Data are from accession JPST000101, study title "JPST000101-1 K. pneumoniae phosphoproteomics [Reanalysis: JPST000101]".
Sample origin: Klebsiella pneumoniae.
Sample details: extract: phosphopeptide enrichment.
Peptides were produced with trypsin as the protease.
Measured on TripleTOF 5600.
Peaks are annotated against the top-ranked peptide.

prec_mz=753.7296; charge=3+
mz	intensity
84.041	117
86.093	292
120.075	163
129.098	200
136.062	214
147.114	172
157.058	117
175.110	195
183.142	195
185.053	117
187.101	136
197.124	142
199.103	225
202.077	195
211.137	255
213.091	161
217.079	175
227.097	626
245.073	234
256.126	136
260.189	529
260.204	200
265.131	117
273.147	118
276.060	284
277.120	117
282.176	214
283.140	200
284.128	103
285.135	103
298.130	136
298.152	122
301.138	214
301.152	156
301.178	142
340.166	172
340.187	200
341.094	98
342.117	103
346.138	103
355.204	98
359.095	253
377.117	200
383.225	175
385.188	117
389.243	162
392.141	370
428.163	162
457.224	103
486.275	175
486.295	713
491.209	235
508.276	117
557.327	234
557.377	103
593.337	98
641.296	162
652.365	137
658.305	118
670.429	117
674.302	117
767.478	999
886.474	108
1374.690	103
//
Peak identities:
- y_1, 147.11
- b_2-NH3, 185.05
- b_3-H2O, 283.14
- b_3-NH3, 284.13
- b_3, 301.15
- internal-PEI, 340.19
- internal-C(+57.02)DT, 377.12
- y_3, 389.24
- y_4, 486.30
- internal-PLAPE, 508.28
- y_5, 557.33
- b_6, 658.31
- y_6, 670.43
- y_7, 767.48
Proposed peptide: NSVIDEFVVC(+57.02)DTIPLAPEIK, probable
Calculated monoisotopic mass: 2258.1504 Da; Precursor mass error: +7.3 ppm; Share of listed intensity explained: 28%; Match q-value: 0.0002; Precursor neutral mass: 2258.167 Da; Order not fixed by the main ion series: N1-V3, I4-E6, F7-I13, E18-I19